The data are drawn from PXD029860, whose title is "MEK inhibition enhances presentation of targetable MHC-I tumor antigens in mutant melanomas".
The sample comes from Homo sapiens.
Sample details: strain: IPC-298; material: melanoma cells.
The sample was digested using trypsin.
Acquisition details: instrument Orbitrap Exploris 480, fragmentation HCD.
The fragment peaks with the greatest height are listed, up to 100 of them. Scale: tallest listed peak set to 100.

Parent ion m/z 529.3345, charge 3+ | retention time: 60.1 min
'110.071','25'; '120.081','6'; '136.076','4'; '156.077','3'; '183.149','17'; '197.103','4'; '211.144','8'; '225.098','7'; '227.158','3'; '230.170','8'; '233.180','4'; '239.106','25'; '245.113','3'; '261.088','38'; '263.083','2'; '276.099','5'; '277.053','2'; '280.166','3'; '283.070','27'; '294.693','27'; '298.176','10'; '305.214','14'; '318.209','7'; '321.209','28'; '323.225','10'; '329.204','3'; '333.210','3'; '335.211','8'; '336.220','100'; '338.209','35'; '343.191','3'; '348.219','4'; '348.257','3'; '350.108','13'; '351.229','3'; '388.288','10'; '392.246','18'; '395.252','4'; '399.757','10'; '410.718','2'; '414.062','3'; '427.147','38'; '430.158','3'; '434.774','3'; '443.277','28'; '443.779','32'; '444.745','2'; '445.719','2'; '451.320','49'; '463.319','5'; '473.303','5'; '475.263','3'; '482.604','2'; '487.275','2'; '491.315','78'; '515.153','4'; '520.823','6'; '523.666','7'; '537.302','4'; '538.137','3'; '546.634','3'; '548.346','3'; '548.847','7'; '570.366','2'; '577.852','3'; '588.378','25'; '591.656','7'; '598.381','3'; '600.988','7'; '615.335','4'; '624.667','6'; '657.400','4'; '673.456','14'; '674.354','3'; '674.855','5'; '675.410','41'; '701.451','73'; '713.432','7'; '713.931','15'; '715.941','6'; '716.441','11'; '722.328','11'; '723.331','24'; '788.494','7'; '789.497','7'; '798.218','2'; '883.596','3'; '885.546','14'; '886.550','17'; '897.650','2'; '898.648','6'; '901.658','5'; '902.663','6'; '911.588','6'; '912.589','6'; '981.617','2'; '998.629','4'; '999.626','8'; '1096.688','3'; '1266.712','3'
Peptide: [+304.2071]-SVPLPISHK[+304.2071] [0.99]
Mods: a TMTpro tag on the N-terminus and a TMTpro tag on K9 | Chemical formula: C61[13C]14H126N14[15N]4O18 | Precursor error: -2.0 ppm | Share of listed intensity explained: 41% | Cleavages seen: 7 of 8 | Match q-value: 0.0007 | Protein match: Ubiquitin carboxyl-terminal hydrolase 11 (USP11, P51784) | Position in protein: 485-493 | Measured neutral mass: 1584.982 Da | Termini: one end was not made by the enzyme
Marked peaks: immonium H at 110.071 | int PIS-H2O at 280.166 | y2 2+ at 294.693 | int PIS at 298.176 | intact tag at 305.214 | y3-H2O 2+ at 329.204 | y3 2+ at 338.209 | b1 at 392.246 | y5 2+ at 443.277 | y1 at 451.320 | a2 at 463.319 | b2-H2O at 473.303 | b2 at 491.315 | y7 2+ at 548.346 | y2-H2O at 570.366 | y3-H2O at 657.400 | a4 at 673.456 | y3 at 675.410 | b4 at 701.451 | y4 at 788.494 | y4 iso1 at 789.497 | a6 at 883.596 | y5 at 885.546 | b6 at 911.588 | b6 iso1 at 912.589 | b7 at 998.629